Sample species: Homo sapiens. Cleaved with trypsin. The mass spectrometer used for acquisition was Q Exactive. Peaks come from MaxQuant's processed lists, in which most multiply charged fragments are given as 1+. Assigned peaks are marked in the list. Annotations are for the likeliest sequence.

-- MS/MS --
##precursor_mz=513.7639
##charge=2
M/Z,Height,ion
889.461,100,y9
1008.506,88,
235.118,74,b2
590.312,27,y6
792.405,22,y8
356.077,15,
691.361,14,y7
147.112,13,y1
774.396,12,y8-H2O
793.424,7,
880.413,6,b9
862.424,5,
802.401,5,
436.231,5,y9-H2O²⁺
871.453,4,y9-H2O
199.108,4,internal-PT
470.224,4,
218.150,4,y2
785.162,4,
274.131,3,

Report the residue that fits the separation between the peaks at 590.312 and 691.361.
Gap of 101.049 observed, consistent with residue mass 101.048 for threonine (T).

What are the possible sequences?
HPTTPSSTAK
Confidence: very strong, 99%
Runners-up: none close

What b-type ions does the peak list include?
b2 and b9.

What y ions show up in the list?
y1, y2, y6, y7, y8 and y9.